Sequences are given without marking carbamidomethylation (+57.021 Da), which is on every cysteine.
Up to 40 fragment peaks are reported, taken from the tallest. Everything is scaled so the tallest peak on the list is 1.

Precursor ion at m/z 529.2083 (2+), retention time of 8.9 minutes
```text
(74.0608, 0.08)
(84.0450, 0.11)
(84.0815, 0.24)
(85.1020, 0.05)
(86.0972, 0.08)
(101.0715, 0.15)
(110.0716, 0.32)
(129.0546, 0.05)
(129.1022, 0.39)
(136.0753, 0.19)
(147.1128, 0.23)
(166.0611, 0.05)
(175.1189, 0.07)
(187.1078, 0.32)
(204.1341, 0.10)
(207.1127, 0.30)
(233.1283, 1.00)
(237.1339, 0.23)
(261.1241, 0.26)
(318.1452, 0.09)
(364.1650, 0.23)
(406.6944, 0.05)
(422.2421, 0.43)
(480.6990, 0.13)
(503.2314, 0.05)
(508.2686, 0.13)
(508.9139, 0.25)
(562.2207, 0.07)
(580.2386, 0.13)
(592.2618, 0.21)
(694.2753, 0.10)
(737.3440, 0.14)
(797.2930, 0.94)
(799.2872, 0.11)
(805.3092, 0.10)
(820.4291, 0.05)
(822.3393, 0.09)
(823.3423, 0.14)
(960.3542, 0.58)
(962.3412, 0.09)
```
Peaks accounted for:
147.1128 → y(1) +K
204.1341 → y(2) +G
364.1650 → y(3) +C
580.2386 → y(5) +SE
797.2930 → y(7) +GC
960.3542 → y(8) +Y
261.1241 → b(2) +PY
318.1452 → b(3) +G
129.1022 → y(1)-H2O
187.1078 → y(2)-NH3
233.1283 → a(2)
84.0450 → imm E-H2O
84.0815 → imm K-NH3
136.0753 → imm Y
Proposed sequence: PYGCSECGK
How sure: 70%
Not ruled out: PYGCTDCGK, 15%; PYGCSQ(+0.98)CGK, 5%

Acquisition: Organism of origin: Homo sapiens. Enzymatic digestion was performed using trypsin. Dissociation method: HCD.